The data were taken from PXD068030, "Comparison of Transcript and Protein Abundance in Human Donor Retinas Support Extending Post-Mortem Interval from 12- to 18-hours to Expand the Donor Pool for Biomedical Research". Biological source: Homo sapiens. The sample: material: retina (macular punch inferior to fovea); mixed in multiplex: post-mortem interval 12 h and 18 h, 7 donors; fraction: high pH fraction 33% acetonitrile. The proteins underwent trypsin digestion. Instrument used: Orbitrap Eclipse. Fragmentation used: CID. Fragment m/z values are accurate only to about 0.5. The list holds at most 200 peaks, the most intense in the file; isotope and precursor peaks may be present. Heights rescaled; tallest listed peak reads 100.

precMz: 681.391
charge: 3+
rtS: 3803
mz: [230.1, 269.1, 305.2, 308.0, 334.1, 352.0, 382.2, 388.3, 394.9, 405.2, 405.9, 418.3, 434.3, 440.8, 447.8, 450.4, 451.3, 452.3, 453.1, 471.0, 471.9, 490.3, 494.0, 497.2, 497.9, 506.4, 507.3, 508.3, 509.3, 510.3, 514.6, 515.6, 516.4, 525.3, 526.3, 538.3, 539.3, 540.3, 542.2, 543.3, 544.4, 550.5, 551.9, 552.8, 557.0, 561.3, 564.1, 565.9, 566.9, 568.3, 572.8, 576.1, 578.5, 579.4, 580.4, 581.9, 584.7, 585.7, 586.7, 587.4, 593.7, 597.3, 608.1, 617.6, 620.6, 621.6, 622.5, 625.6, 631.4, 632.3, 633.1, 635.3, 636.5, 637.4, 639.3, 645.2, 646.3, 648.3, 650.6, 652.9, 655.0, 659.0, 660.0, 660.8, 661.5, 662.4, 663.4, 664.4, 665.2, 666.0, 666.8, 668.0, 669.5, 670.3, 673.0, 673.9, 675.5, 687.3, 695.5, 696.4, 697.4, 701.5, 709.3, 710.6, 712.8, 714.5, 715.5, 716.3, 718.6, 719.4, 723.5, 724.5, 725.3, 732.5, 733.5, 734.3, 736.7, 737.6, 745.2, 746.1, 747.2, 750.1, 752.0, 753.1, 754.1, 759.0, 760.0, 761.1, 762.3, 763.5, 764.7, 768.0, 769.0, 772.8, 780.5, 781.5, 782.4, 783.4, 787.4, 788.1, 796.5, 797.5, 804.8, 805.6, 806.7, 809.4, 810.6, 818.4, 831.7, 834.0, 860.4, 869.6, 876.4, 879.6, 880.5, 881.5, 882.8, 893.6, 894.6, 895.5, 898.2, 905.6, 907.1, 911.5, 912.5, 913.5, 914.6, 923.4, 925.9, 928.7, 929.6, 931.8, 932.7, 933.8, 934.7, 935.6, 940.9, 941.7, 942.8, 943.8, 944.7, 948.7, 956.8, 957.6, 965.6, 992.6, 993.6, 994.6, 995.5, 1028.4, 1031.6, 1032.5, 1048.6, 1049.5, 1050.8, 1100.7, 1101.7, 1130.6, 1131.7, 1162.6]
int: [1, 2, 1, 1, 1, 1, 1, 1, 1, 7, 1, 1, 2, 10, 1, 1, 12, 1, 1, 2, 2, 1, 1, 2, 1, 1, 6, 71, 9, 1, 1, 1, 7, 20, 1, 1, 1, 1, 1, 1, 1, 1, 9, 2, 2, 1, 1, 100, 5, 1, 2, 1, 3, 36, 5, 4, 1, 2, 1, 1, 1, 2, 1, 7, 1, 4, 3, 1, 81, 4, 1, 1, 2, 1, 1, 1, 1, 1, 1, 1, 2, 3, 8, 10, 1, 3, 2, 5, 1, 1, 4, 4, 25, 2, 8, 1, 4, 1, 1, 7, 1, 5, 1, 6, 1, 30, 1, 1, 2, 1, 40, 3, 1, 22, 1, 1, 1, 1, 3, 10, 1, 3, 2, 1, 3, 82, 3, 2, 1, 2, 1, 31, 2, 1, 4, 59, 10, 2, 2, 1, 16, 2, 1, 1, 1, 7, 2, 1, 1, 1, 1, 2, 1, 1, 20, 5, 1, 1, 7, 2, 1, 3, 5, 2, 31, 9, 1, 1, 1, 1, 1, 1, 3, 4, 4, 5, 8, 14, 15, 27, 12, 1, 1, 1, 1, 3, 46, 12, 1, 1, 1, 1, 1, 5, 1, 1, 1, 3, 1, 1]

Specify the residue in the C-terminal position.
Lysine, K.

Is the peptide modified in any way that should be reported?
Yes, the peptide has a TMTpro tag on the N-terminus and a TMTpro tag on K13.

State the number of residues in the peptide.
The peptide has 13 residues.

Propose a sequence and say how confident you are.
[TMTpro]-EYVIALHMTTAGK[TMTpro]
Estimated confidence: firm, 99%

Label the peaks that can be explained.
565.9 [b7++] | 759.0 [b11-H2O++] | 631.4 [b8++] | 508.3 [y2] | 781.5 [y5] | 993.6 [b6] | 723.5 [y11++] | 579.4 [y3] | 768.0 [b11++] | 912.5 [y6] | 714.5 [y11-H2O++] | 732.5 [b10++] | 525.3 [y7++] | 880.5 [b5] | 796.5 [b12++] | 994.6 [b6 M+1] | 451.3 [y1] | 782.4 [y5 M+1] | 440.8 [b5++] | 509.3 [y2 M+1] | 913.5 [y6 M+1] | 673.0 [b9-H2O++] | 809.4 [b4] | 696.4 [b3] | 881.5 [b5 M+1] | 1049.5 [y7] | 580.4 [y3 M+1] | 581.9 [y8++] | 1130.6 [b7] | 662.4 [y4-H2O] | 763.5 [y5-H2O] | 597.3 [b2] | 810.6 [b4 M+1] | 452.3 [y1 M+1] | 697.4 [b3 M+1] | 1131.7 [b7 M+1] | 764.7 [y5-H2O M+1]

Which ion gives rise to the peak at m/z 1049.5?
m/z 1049.5 is y7: the last 7 residues (HMTTAGK), charge 1+.